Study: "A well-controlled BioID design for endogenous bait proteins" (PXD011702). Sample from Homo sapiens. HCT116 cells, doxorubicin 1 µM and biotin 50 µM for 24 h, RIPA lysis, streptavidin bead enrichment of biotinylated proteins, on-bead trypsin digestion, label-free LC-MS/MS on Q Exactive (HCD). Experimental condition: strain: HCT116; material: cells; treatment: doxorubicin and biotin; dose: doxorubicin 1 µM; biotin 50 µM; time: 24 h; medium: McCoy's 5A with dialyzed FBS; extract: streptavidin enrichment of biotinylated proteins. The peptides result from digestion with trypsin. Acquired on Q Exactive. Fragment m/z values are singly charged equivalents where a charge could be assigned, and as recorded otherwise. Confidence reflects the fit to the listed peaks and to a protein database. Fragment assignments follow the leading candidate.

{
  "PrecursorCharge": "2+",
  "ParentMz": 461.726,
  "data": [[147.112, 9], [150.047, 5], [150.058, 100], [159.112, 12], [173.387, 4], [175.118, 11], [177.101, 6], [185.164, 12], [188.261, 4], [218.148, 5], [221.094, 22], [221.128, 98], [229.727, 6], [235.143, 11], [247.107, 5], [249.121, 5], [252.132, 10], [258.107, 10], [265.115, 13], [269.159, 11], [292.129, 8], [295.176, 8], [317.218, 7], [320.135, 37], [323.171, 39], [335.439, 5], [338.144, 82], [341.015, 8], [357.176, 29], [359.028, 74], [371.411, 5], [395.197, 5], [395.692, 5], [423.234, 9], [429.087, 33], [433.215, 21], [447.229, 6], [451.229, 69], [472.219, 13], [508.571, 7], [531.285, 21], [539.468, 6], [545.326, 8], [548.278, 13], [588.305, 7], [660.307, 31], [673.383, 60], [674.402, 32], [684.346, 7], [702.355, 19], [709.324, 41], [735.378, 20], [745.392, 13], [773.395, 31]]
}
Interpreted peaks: 150.058: y1+ +M; 221.094: y2+ +A; 472.219: y5+ +PPG; 338.144: b3+ +EAH; 451.229: b4+ +L; 548.278: b5+ +P; 323.171: b6++ +P; 702.355: b7+ +G; 773.395: b8+ +A; 320.135: b3-H2O+; 433.215: b4-H2O+; 684.346: b7-H2O+; 423.234: a4+; 745.392: a8+; 252.132: int(PPG)
Proposed peptide: EAHLPPGAM
P(correct): 0.99
PTMs: none | Elemental formula: C40H63N11O12S | Monoisotopic mass: 921.4378 Da | Share of listed intensity explained: 43% | Bond coverage: 6 of 8 | Source protein: Fatty acid synthase (FASN, P49327) | Peptide ends: one end was not made by the enzyme